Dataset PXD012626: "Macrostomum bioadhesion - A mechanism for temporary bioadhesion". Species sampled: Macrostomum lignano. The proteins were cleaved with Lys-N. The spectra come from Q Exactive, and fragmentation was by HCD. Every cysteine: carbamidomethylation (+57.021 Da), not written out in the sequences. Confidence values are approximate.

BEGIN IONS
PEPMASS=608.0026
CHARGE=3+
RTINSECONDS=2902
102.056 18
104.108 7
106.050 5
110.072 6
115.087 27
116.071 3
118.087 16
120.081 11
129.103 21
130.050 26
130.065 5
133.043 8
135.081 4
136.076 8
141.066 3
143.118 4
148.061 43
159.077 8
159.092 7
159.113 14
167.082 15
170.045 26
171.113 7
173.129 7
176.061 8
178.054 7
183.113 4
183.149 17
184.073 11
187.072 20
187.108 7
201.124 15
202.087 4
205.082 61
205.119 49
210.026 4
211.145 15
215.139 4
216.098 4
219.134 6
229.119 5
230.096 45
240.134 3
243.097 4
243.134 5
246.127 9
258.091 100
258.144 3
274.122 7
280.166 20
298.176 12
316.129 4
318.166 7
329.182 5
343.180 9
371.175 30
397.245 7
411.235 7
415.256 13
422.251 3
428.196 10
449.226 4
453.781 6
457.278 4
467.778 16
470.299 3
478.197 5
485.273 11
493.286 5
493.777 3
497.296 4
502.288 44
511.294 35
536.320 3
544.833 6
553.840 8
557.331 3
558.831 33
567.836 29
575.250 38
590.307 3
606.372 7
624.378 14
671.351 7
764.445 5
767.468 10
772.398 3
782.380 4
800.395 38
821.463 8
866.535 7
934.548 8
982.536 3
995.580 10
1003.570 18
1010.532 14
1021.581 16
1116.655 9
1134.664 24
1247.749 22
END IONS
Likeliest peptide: KVGHALSAGLSLIPCIGE, probability 0.99
Molecular formula: C80H136N22O24S
Monoisotopic mass: 1820.9819 Da
Precursor mass error: +2.3 ppm
Share of listed intensity explained: 45%
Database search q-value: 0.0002
Precursor neutral mass: 1820.986 Da
Stretches of unproven order: K1-H4, S7-A8
Ions assigned:
| m/z | ion |
|---|---|
| 102.056 | immonium E |
| 110.072 | immonium H |
| 130.050 | y1-H2O |
| 133.043 | immonium C(cam) |
| 148.061 | y1 |
| 187.072 | y2-H2O |
| 205.082 | y2 |
| 211.145 | b2-NH3 |
| 216.098 | internal-SAG |
| 240.134 | internal-GLS-H2O |
| 258.144 | internal-GLS |
| 318.166 | y3 |
| 329.182 | internal-LSAG |
| 371.175 | internal-IPC |
| 411.235 | b9 2+ |
| 422.251 | b4 |
| 428.196 | internal-PCIG |
| 467.778 | b10 2+ |
| 478.197 | y4 |
| 493.286 | b5 |
| 502.288 | b11-H2O 2+ |
| 511.294 | b11 2+ |
| 558.831 | b12-H2O 2+ |
| 567.836 | b12 2+ |
| 575.250 | y5 |
| 606.372 | b6 |
| 624.378 | b13 2+ |
| 764.445 | b8 |
| 821.463 | b9 |
| 934.548 | b10 |
| 1003.570 | b11-H2O |
| 1021.581 | b11 |
| 1116.655 | b12-H2O |
| 1134.664 | b12 |
| 1247.749 | b13 |